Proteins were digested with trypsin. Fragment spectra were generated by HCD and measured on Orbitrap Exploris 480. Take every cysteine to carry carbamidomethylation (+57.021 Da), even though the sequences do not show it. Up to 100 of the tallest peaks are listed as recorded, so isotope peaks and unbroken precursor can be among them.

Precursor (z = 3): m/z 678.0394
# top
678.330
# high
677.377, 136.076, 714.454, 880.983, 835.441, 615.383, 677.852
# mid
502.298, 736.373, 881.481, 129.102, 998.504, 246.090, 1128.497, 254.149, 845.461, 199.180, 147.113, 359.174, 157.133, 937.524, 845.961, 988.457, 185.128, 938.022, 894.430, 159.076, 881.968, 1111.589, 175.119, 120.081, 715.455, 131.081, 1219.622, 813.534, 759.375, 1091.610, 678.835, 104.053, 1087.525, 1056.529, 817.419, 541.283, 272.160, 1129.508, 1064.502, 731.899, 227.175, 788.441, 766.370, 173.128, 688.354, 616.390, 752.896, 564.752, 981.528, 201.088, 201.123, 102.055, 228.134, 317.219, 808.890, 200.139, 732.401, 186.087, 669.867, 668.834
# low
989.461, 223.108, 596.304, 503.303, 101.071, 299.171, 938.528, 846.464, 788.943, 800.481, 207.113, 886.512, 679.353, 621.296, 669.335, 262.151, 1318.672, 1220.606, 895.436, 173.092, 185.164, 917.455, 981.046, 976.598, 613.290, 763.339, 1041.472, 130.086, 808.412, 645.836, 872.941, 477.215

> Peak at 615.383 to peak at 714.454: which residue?
Subtraction gives 99.071, which matches the residue mass of valine (V) (99.068).

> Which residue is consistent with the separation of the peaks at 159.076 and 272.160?
The spacing comes out at 113.084. That corresponds to leucine or isoleucine (L/I), residue mass 113.084.

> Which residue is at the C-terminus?
The residue is lysine (K).

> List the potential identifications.
ASLANLNEKDYVVIGQGIK - confident

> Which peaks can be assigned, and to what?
[(147.11, "y1"), (317.22, "y3"), (502.30, "y5"), (615.38, "y6"), (714.45, "y7"), (1091.61, "y10"), (731.90, "y13++"), (788.44, "y14++"), (845.46, "y15++"), (880.98, "y16++"), (937.52, "y17++"), (981.05, "y18++"), (159.08, "b2"), (272.16, "b3"), (1056.53, "b10"), (1318.67, "b12"), (129.10, "y1-H2O"), (130.09, "y1-NH3"), (254.15, "b3-H2O"), (131.08, "a2"), (299.17, "internal LAN"), (101.07, "immonium Q"), (102.06, "immonium E"), (136.08, "immonium Y"), (503.30, "y5 isotope"), (616.39, "y6 isotope"), (715.46, "y7 isotope"), (732.40, "y13++ isotope"), (788.94, "y14++ isotope"), (845.96, "y15++ isotope"), (846.46, "y15++ 2nd isotope"), (881.48, "y16++ isotope"), (938.02, "y17++ isotope"), (938.53, "y17++ 2nd isotope")]
Apparently also in the isolation window: MNIYVGNLNYR, 2+, precursor 678.84. Ions: y1 175.12, b2 246.09, b3 359.17, b6 678.33, y5 679.35, y6 736.37, y7 835.44, y8 998.50, y9 1111.59